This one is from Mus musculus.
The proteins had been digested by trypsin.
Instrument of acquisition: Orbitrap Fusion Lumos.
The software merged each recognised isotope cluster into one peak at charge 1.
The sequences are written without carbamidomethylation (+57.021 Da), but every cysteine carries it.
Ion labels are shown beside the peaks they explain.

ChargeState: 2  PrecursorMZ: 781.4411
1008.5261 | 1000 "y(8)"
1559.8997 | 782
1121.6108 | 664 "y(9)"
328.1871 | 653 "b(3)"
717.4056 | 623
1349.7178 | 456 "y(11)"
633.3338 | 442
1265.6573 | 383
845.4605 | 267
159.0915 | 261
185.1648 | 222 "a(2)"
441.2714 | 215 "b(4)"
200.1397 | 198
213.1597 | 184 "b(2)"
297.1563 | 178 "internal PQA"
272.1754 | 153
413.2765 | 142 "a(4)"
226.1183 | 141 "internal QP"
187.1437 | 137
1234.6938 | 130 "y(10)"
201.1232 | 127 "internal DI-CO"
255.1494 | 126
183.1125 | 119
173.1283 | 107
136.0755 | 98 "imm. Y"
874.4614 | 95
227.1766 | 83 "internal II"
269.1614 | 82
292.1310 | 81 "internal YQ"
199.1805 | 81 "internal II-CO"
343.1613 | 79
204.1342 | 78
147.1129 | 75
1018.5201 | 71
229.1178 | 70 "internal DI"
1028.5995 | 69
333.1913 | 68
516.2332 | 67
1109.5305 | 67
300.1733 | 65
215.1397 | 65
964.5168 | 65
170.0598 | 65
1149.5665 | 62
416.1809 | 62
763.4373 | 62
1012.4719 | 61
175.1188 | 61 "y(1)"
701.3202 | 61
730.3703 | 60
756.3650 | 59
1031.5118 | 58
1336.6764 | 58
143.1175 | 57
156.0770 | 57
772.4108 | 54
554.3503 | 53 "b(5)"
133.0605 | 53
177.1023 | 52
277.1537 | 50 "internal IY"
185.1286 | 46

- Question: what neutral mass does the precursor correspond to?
  Neutral mass = 2 × (m/z − 1.00728) = 1560.868 Da.

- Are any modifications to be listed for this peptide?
  Modifications to report: none.

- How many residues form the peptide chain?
  It contains 13 residues.

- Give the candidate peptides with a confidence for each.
  IVDIIYQPQAVFR
Probability: 99%

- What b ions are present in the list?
  b2, b3, b4 and b5.

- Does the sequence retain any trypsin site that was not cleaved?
  None.

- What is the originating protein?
  Notchless protein homolog 1 (Nle1, Q8VEJ4), residues 87 to 99.